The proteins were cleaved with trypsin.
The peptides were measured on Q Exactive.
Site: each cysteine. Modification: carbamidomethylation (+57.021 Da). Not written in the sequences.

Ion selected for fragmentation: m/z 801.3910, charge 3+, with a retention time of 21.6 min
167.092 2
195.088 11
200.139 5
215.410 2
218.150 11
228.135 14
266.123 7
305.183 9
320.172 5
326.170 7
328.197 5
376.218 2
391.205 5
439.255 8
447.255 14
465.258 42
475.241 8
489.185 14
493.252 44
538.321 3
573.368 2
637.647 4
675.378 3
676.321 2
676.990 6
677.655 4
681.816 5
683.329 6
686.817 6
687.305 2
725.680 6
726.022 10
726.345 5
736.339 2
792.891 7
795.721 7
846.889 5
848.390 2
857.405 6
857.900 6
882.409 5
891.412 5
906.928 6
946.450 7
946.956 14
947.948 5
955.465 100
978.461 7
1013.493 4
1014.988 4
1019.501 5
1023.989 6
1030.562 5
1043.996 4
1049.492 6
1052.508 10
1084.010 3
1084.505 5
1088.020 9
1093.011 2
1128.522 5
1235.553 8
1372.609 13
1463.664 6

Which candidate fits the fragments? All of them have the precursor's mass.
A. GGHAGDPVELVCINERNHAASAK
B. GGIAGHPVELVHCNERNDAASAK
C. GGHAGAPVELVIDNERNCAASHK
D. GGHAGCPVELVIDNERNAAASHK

Result: B, GGIAGHPVELVHCNERNDAASAK. Matched fragment ions of the b and y series: 8 for A, 23 for B, 1 for C and 2 for D.

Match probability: 0.99
Ions assigned: y(2) (218.15) | y(3) (305.18) | y(4) (376.22) | y(5) (447.26) | y(7) (676.32) | y(11) (1235.55) | y(12) (1372.61) | y(12) 2+ (686.82) | y(13) 2+ (736.34) | y(14) 2+ (792.89) | y(15) 2+ (857.41) | y(16) 2+ (906.93) | y(17) 2+ (955.47) | y(18) 2+ (1023.99) | y(19) 2+ (1052.51) | y(20) 2+ (1088.02) | y(20) 3+ (725.68) | b(3) (228.14) | b(6) (493.25) | b(11) (1030.56) | b(18) 2+ (978.46) | b(20) 2+ (1049.49) | b(21) 2+ (1093.01) | b(22) 2+ (1128.52) | y(15)-H2O 2+ (848.39) | y(17)-H2O 2+ (946.45) | y(17)-NH3 2+ (946.96) | y(18)-H2O 2+ (1014.99) | y(19)-NH3 2+ (1044.00) | b(6)-H2O (475.24) | b(21)-H2O 2+ (1084.01) | b(21)-NH3 2+ (1084.51) | a(3) (200.14) | a(6) (465.26) | precursor-NH3 3+ (795.72) | internal-GH-CO (167.09) | internal-GH (195.09) | internal-AGH (266.12) | internal-PVE (326.17) | internal-PVEL (439.26) | internal-PVELV (538.32) | internal-PVELVH (675.38) | y(15) 2+ M+1 (857.90)